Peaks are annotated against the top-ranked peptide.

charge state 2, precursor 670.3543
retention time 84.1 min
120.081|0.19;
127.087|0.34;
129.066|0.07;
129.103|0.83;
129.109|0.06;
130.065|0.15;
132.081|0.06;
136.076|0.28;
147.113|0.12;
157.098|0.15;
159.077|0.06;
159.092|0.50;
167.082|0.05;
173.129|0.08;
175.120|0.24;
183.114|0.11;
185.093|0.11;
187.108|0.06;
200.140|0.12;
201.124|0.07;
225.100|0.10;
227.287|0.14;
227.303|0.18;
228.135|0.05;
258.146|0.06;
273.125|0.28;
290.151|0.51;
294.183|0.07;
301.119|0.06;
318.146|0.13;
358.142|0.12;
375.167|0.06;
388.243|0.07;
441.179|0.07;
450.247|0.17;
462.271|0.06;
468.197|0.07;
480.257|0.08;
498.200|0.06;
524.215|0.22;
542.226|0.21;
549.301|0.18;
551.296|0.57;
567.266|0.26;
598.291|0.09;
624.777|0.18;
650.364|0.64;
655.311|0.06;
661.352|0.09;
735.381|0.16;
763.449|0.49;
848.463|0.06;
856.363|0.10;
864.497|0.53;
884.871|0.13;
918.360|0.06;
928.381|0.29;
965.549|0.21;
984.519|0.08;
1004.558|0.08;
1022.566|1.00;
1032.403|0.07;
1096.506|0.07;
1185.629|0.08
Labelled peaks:
- y1 +R, 175.12
- y4 +GFA, 450.25
- y5 +T, 551.30
- y6 +V, 650.36
- y7 +L, 763.45
- y8 +T, 864.50
- y9 +T, 965.55
- y10 +G, 1022.57
- y11 +Y, 1185.63
- b2 +(+26.02)-QY, 318.15
- b3 +G, 375.17
- y10-H2O, 1004.56
- b2-NH3, 301.12
- b3-NH3, 358.14
- a1, 127.09
- a2, 290.15
- precursor-H2O^2, 661.35
- internal GT, 159.08
- internal VT-CO, 173.13
- internal VT-H2O, 183.11
- internal VT, 201.12
- internal VTG, 258.15
- immonium F, 120.08
- immonium Y, 136.08
Best hit: (+26.02)-QYGTTLVTGFAR
Conf.: 80%
Lower-ranked matches: none of these (confidence 20%)
Precursor neutral mass: 1338.694 Da

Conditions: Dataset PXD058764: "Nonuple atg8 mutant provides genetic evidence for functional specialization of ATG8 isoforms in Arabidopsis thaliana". The material is from Arabidopsis thaliana. Protease: trypsin. The measurements used Orbitrap Exploris 480 as the mass spectrometer and HCD for fragmentation.